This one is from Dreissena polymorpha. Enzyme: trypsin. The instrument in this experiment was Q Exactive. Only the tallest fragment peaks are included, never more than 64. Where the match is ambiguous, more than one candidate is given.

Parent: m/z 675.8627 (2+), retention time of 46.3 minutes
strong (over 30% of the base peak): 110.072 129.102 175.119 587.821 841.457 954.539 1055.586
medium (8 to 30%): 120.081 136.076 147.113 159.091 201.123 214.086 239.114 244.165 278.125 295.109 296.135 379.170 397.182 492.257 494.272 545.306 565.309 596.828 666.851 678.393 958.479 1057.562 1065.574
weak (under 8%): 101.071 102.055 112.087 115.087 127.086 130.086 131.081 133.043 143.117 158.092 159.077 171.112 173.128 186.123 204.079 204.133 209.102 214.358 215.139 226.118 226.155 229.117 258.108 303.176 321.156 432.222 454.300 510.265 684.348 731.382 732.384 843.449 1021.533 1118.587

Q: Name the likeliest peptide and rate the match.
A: SAHTLYLAGVYR, firm

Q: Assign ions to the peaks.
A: imm. H (110.072) | y9 (1055.586) | y7 (841.457) | y8 (954.539) | y1 (175.119) | y10-H2O^2 (587.821) | b3 (296.135) | y6 (678.393) | imm. Y (136.076) | internal HT (239.114) | b3-H2O (278.125) | b4 (397.182) | y5 (565.309) | precursor-H2O^2 (666.851) | b4-H2O (379.170) | y4 (494.272) | b5-H2O (492.257) | y10^2 (596.828) | y2-NH3 (321.156) | b5 (510.265) | internal AH (209.102) | y1-NH3 (158.092) | a2 (131.081) | internal TL (215.139) | imm. R-NH3 (112.087) | b2 (159.077)

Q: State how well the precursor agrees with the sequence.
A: The m/z calculates to 675.8619, so the error is +1.2 ppm.

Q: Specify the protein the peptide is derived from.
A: Coatomer subunit gamma (DPMN_129937, A0A9D4JYQ5), residues 777 to 788.

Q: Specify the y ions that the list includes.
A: y1, y4, y5, y6, y7, y8, y9 and y10.

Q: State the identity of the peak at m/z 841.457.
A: That's y7 at m/z 841.457, in other words the last 7 residues (YLAGVYR), charge 1+.